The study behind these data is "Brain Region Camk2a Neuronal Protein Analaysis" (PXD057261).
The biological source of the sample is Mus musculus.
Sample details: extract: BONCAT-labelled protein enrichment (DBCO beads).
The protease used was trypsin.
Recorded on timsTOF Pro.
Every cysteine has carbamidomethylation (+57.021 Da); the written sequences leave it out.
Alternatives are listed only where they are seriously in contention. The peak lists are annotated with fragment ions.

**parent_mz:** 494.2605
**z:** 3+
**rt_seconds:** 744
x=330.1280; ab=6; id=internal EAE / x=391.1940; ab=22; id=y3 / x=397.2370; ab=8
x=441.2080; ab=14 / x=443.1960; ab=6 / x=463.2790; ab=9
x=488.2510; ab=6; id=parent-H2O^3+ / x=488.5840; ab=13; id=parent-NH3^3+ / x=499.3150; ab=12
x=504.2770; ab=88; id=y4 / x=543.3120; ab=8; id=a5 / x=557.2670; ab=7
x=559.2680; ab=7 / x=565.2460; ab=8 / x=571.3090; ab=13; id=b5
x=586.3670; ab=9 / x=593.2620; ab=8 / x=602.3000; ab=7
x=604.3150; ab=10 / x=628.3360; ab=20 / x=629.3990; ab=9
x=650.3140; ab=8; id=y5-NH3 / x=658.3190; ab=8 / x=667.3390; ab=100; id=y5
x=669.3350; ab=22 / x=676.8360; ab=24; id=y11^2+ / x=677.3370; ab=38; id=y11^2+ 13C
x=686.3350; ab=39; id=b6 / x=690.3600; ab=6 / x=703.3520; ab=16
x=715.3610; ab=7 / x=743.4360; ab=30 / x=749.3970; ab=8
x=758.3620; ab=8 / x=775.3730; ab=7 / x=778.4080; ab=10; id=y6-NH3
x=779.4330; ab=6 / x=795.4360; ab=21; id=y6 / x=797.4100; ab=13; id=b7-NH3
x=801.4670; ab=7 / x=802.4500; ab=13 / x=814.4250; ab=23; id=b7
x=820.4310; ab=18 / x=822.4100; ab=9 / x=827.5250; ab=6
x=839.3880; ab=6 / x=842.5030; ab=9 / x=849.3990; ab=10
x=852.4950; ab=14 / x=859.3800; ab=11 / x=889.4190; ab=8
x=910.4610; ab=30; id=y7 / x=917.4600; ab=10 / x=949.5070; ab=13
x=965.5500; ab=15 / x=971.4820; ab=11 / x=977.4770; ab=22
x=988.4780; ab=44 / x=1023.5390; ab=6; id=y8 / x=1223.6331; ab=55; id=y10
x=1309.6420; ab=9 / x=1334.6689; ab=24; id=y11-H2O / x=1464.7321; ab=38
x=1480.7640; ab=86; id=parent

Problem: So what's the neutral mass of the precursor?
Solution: 1479.760 Da, calculated as (m/z − 1.00728) × 3.

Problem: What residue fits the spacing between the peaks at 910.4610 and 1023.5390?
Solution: For a gap of 113.0780, the match is leucine or isoleucine (L/I), with residue mass 113.0841.

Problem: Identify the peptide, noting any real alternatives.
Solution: KEAELDKYLESR
Match probability: 0.99
Other contenders: none